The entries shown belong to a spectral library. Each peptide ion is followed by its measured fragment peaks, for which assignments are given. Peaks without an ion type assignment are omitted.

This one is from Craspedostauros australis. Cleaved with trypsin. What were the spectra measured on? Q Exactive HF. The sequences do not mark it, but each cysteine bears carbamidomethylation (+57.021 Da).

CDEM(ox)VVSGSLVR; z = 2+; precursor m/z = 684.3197
m/z: 133.043 | I: 215 (a(1))
m/z: 175.119 | I: 553 (y(1))
m/z: 276.065 | I: 353 (b(2))
m/z: 405.107 | I: 321 (b(3))
m/z: 531.324 | I: 240 (y(5))
m/z: 552.142 | I: 326 (b(4))
m/z: 618.355 | I: 999 (y(6))
m/z: 651.215 | I: 180 (b(5))
m/z: 652.319 | I: 140 (parent-CH4SO 2+)
m/z: 675.306 | I: 300 (parent-H2O 2+)
m/z: 717.421 | I: 963 (y(7))
m/z: 816.496 | I: 508 (y(8))
m/z: 899.533 | I: 146 (y(9)-CH4SO)
m/z: 963.512 | I: 151 (y(9))
Match probability: 99%

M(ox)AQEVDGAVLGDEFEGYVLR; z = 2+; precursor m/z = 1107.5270
m/z: 175.119 | I: 213 (y(1))
m/z: 258.108 | I: 185 (QE internal)
m/z: 347.139 | I: 364 (b(3))
m/z: 476.177 | I: 343 (b(4))
m/z: 607.349 | I: 341 (y(5))
m/z: 818.333 | I: 204 (b(8))
m/z: 883.453 | I: 149 (y(7))
m/z: 1012.500 | I: 218 (y(8))
m/z: 1184.550 | I: 999 (y(10))
m/z: 1297.645 | I: 950 (y(11))
m/z: 1396.695 | I: 541 (y(12))
m/z: 1524.741 | I: 541 (y(14))
m/z: 1639.796 | I: 669 (y(15))
m/z: 1738.839 | I: 258 (y(16))
Match probability: 99%

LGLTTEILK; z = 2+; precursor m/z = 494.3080
m/z: 74.060 | I: 25 (imm T)
m/z: 84.081 | I: 32 (imm K-NH3)
m/z: 86.097 | I: 999 (imm L/I)
m/z: 129.102 | I: 65 (y(1)-H2O)
m/z: 130.086 | I: 24 (y(1)-NH3)
m/z: 143.118 | I: 98 (a(2))
m/z: 147.113 | I: 71 (y(1))
m/z: 171.113 | I: 156 (b(2))
m/z: 187.145 | I: 35 (LT-CO internal)
m/z: 197.128 | I: 18 (LT-H2O internal)
m/z: 215.139 | I: 37 (LT internal)
m/z: 260.197 | I: 47 (y(2))
m/z: 332.146 | I: 27 (TTE internal)
m/z: 373.282 | I: 26 (y(3))
m/z: 428.757 | I: 25 (y(8)-H2O 2+)
m/z: 445.227 | I: 56 (LTTE internal)
m/z: 502.322 | I: 19 (y(4))
m/z: 597.329 | I: 24 (b(6)-H2O)
m/z: 603.370 | I: 85 (y(5))
m/z: 615.334 | I: 26 (b(6))
m/z: 686.413 | I: 22 (y(6)-H2O)
m/z: 704.418 | I: 200 (y(6))
m/z: 817.501 | I: 86 (y(7))
m/z: 874.525 | I: 190 (y(8))
Match probability: 99%

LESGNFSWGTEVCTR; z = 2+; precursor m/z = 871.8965
m/z: 120.081 | I: 168 (imm F)
m/z: 175.119 | I: 554 (y(1))
m/z: 215.139 | I: 337 (a(2))
m/z: 243.136 | I: 218 (b(2))
m/z: 436.195 | I: 247 (y(3))
m/z: 648.311 | I: 231 (b(6))
m/z: 765.343 | I: 210 (y(6))
m/z: 822.382 | I: 999 (y(7))
m/z: 1008.450 | I: 607 (y(8))
m/z: 1095.489 | I: 998 (y(9))
m/z: 1242.550 | I: 385 (y(10))
m/z: 1500.644 | I: 289 (y(13))
Match probability: 99%

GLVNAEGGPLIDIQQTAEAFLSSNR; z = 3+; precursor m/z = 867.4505
m/z: 201.088 | I: 162 (AE internal)
m/z: 201.123 | I: 176 (LS internal)
m/z: 229.118 | I: 181 (ID internal)
m/z: 257.124 | I: 168 (QQ internal)
m/z: 270.181 | I: 135 (b(3))
m/z: 289.162 | I: 125 (y(2))
m/z: 357.177 | I: 115 (DIQ internal)
m/z: 376.194 | I: 443 (y(3))
m/z: 455.259 | I: 191 (b(5))
m/z: 463.227 | I: 999 (y(4))
m/z: 576.309 | I: 701 (y(5))
m/z: 584.306 | I: 241 (b(6))
m/z: 681.326 | I: 154 (b(8)-NH3)
m/z: 723.377 | I: 813 (y(6))
m/z: 794.421 | I: 903 (y(7))
m/z: 908.486 | I: 132 (b(10))
m/z: 923.460 | I: 869 (y(8))
m/z: 994.495 | I: 801 (y(9))
m/z: 1004.527 | I: 167 (b(11)-NH3)
m/z: 1021.559 | I: 282 (b(11))
m/z: 1095.543 | I: 758 (y(10))
m/z: 1136.588 | I: 256 (b(12))
m/z: 1205.605 | I: 158 (y(11)-H2O)
m/z: 1206.580 | I: 215 (y(11)-NH3)
m/z: 1223.603 | I: 480 (y(11))
m/z: 1333.641 | I: 175 (y(12)-H2O)
m/z: 1351.653 | I: 220 (y(12))
m/z: 1579.758 | I: 175 (y(14))
Match probability: 99%

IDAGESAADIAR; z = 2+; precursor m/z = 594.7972
m/z: 86.097 | I: 999 (imm L/I)
m/z: 101.071 | I: 57 (AG-CO internal)
m/z: 102.055 | I: 50 (imm E)
m/z: 129.065 | I: 90 (AG internal)
m/z: 159.076 | I: 70 (SA internal)
m/z: 175.119 | I: 147 (y(1))
m/z: 187.071 | I: 174 (DA internal)
m/z: 201.123 | I: 304 (a(2))
m/z: 229.118 | I: 821 (b(2))
m/z: 244.092 | I: 84 (DAG internal)
m/z: 246.156 | I: 89 (y(2))
m/z: 258.108 | I: 99 (AGE internal)
m/z: 300.155 | I: 148 (b(3))
m/z: 345.140 | I: 61 (AGES internal)
m/z: 357.175 | I: 42 (b(4))
m/z: 359.239 | I: 255 (y(3))
m/z: 373.134 | I: 112 (DAGE internal)
m/z: 474.265 | I: 125 (y(4))
m/z: 545.303 | I: 259 (y(5))
m/z: 616.341 | I: 306 (y(6))
m/z: 703.371 | I: 887 (y(7))
m/z: 832.414 | I: 256 (y(8))
m/z: 871.423 | I: 39 (y(9)-H2O)
m/z: 889.436 | I: 555 (y(9))
m/z: 942.456 | I: 39 (y(10)-H2O)
m/z: 960.472 | I: 630 (y(10))
m/z: 1075.500 | I: 336 (y(11))
Match probability: 99%